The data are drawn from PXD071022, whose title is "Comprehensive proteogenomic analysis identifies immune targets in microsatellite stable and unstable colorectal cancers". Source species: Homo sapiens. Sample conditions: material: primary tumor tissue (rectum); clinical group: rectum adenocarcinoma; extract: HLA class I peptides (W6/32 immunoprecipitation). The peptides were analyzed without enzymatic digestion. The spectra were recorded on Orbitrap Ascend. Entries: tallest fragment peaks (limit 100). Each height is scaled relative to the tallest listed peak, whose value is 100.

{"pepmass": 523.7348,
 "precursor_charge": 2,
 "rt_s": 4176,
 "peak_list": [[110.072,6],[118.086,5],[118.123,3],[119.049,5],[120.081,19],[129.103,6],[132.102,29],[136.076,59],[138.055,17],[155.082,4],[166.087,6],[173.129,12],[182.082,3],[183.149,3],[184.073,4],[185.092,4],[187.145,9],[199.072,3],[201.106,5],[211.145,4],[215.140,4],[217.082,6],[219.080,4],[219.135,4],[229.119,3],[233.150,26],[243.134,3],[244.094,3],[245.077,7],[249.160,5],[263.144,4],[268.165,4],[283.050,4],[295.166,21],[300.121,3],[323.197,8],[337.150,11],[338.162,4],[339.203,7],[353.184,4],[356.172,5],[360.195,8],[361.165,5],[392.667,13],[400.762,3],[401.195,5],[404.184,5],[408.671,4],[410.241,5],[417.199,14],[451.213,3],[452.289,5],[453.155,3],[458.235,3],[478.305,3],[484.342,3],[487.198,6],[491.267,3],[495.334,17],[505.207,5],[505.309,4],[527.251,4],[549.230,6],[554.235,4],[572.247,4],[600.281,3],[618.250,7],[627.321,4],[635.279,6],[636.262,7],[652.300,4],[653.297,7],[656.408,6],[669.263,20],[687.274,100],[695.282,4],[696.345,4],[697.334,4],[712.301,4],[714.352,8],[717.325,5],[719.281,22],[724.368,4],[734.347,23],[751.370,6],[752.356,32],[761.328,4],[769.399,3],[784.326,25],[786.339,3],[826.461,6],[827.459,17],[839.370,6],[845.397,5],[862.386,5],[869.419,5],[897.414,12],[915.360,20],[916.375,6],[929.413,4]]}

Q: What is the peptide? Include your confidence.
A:
  HAFSEDPML | 0.99

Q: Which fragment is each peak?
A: {"687.274": "b6", "132.102": "y1", "784.326": "b7", "669.263": "b6-H2O", "915.360": "b8", "120.081": "imm. F", "392.667": "b7++", "360.195": "y3", "110.072": "imm. H", "356.172": "b3", "572.247": "b5", "263.144": "y2", "338.162": "b3-H2O", "554.235": "b5-H2O"}

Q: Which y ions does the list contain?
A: y1, y2 and y3.

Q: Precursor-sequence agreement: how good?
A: Error in ppm: +1.1 (calculated m/z 523.7342).

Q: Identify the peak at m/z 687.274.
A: m/z 687.274: b6, the first 6 residues (HAFSED), charge 1+.